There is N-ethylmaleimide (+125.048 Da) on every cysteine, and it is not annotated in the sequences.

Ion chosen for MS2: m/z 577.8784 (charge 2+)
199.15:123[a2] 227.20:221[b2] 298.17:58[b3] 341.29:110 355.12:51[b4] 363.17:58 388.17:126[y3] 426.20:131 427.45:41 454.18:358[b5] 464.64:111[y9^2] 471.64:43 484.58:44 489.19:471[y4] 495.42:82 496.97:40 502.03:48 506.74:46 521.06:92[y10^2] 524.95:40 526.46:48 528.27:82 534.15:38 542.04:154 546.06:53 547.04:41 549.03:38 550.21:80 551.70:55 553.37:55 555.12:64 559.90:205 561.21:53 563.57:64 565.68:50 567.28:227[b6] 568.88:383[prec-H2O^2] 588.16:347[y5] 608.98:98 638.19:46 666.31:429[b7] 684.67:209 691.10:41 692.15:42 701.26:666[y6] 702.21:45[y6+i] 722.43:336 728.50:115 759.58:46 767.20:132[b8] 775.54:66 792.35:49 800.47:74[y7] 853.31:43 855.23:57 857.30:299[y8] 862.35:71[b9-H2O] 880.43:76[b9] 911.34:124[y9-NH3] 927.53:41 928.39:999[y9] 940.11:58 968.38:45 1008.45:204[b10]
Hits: {"LIAGVLVTLQK": 0.99}
Modified residues: none | Elemental formula: C54H99N13O14 | Theoretical neutral mass: 1153.7434 Da | Matched intensity: 65% | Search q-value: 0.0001 | Residues the ladder does not order: none

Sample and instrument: Digested with trypsin. Run on Orbitrap Fusion Lumos, fragmented with CID. Fragment m/z values are accurate only to about 0.5.